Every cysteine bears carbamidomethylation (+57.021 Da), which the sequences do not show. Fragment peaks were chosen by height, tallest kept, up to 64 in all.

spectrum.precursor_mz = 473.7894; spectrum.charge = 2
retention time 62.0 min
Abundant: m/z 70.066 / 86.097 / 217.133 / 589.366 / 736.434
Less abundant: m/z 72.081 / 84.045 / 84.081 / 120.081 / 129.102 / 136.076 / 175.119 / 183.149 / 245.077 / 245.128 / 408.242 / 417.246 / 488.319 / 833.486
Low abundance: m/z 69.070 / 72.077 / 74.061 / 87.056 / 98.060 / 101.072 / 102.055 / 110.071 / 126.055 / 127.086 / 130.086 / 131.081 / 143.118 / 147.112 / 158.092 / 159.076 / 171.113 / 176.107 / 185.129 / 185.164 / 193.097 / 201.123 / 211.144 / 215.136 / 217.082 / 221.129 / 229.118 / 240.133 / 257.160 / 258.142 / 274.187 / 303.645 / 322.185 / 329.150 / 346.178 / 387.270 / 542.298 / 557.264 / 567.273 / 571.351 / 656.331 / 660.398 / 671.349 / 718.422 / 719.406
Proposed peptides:
#1 IPFTTLVR | 99%
Modifications: none | Calculated mass: 945.5648 Da | Intensity explained: 76% | Protein match: DNA-directed RNA polymerase subunit beta (rpoB, Q8DS46) | Measured neutral mass: 945.564 Da | Residues the ladder does not order: none
What each peak is:
* 70.066 = immonium P
* 72.081 = immonium V
* 74.061 = immonium T
* 86.097 = immonium L/I
* 120.081 = immonium F
* 158.092 = y1-NH3
* 175.119 = y1
* 183.149 = a2
* 211.144 = b2
* 217.133 = int PF-CO
* 245.128 = int PF
* 257.160 = y2-NH3
* 274.187 = y2
* 346.178 = int PFT
* 387.270 = y3
* 408.242 = y7-H2O++
* 417.246 = y7++
* 488.319 = y4
* 542.298 = b5-H2O
* 571.351 = y5-H2O
* 589.366 = y5
* 718.422 = y6-H2O
* 719.406 = y6-NH3
* 736.434 = y6
* 833.486 = y7

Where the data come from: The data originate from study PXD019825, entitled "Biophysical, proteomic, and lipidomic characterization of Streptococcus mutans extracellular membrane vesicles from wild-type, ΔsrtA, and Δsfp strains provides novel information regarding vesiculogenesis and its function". Sample species: Streptococcus mutans serotype C. The sample: material: cytoplasmic membrane; medium: Terleckyj defined medium; genotype: srtA deletion. Digestion was done with trypsin. MS used: Q Exactive HF.